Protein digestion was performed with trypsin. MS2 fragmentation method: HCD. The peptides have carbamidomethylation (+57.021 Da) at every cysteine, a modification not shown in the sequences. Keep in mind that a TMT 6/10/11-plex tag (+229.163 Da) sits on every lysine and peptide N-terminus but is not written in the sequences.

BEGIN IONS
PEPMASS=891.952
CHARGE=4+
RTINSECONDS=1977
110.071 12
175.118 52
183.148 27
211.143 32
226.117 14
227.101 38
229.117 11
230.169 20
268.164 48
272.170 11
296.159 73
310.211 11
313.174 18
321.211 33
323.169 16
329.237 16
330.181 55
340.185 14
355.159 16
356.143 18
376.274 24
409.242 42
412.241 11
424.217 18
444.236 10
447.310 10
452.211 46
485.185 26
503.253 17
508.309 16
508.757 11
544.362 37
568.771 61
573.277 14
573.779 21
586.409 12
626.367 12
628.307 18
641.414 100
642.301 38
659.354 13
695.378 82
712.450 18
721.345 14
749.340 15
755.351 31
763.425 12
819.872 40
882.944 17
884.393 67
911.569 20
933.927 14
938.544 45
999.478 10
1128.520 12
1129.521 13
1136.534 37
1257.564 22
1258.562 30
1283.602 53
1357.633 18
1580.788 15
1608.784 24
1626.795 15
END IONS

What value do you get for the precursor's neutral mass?
3563.779 Da = 4 × (m/z − 1.00728).

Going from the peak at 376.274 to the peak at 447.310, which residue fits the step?
Here the gap is 71.036, a match for alanine (A) with its residue mass of 71.037.

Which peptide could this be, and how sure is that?
1. VPEAHEEDFPEEEVPLVPPQEPEAPPAK [confident]

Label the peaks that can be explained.
immonium H = 110.071 | PL-CO internal = 183.148 | PL internal = 211.143 | PQ internal = 226.117 | PE internal = 227.101 | EV internal = 229.117 | whole tag = 230.169 | VPL internal = 310.211 | y4(2+) = 321.211 | PPQ internal = 323.169 | b1 = 329.237 | PQE internal = 355.159 | PEE internal = 356.143 | y1 = 376.274 | y6-H2O(2+) = 412.241 | y2 = 447.310 | PPQE internal = 452.211 | PEEE internal = 485.185 | y3 = 544.362 | b8(2+) = 568.771 | b4 = 626.367 | y4 = 641.414 | b9(2+) = 642.301 | y11(2+) = 695.378 | y5 = 712.450 | b11(2+) = 755.351 | b5 = 763.425 | b12(2+) = 819.872 | b13(2+) = 884.393 | b14(2+) = 933.927 | y7 = 938.544 | b8 = 1136.534 | b9 = 1283.602

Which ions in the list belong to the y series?
y1, y2, y3, y4, y5, y7 and y11.

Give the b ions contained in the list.
b1, b4, b5, b8, b9, b11, b12, b13 and b14.

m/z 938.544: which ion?
That's y7 at m/z 938.544, in other words the last 7 residues (PEAPPAK), charge 1+.

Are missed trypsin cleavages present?
The peptide contains none.